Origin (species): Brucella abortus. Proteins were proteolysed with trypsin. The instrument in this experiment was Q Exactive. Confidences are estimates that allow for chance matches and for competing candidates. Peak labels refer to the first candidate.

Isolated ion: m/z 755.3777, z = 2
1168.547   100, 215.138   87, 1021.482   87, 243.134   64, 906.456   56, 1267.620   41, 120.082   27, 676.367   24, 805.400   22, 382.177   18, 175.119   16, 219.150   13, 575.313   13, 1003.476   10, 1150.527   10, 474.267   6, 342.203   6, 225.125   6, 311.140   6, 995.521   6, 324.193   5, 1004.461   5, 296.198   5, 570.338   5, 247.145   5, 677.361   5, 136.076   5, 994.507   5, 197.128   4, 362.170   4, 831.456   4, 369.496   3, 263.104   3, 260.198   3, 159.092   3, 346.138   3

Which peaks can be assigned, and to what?
mz,ion
175.119,y1
474.267,y4
575.313,y5
676.367,y6
805.400,y7
906.456,y8
1021.482,y9
1168.547,y10
1267.620,y11
243.134,b2
342.203,b3
1003.476,y9-H2O
1004.461,y9-NH3
1150.527,y10-H2O
225.125,b2-H2O
324.193,b3-H2O
215.138,a2
219.150,int. VF-CO
247.145,int. VF
263.104,int. FD
362.170,int. VFD
120.082,imm(F)

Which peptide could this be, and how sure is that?
EIVFDTETTGLER [almost certain]

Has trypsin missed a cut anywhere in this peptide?
None.

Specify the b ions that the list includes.
b2 and b3.

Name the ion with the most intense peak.
The peak at m/z 1168.547 comes from y10, that is, the last 10 residues (FDTETTGLER), charge 1+.